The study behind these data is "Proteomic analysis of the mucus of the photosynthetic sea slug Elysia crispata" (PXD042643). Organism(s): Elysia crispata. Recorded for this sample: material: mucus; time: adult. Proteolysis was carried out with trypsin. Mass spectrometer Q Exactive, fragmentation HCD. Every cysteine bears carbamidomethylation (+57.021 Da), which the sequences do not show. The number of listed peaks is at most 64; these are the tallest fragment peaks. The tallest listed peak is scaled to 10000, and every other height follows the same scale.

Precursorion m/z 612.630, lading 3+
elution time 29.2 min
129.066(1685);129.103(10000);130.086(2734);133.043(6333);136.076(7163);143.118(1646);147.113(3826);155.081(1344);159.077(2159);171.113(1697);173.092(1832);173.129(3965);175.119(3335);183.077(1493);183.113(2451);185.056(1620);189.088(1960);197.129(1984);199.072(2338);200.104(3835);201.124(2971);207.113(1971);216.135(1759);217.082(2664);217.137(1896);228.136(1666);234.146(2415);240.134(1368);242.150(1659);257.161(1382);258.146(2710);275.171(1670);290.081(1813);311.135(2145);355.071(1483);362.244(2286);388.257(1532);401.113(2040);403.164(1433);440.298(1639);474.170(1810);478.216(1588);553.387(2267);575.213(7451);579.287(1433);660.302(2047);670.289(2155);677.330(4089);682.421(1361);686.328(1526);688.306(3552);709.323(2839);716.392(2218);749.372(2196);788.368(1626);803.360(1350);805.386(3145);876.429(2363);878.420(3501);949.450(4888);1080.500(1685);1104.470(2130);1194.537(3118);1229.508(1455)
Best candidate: LSEAQLNMAEEEEKSK [99%]
Modified residues: none | Chemical formula: C75H126N20O31S | Matched intensity: 31% | Bond coverage: 9 of 15 | Source protein: Myosin heavy chain (RRG08_049307, A0AAE1E8I6) | Taxon: Elysia crispata | Observed mass: 1834.868 Da | Residues whose order the peaks leave open: L1-S2, E3-L6
Labelled peaks:
- y1-H2O, 129.103
- y1-NH3, 130.086
- y1, 147.113
- a2, 173.129
- b2-H2O, 183.113
- b2, 201.124
- y2-H2O, 216.135
- y2, 234.146
- y3, 362.244
- y12-H2O++, 709.323
- y6, 749.372
- y7, 878.420
- y8, 949.450
- y9, 1080.500
- y10, 1194.537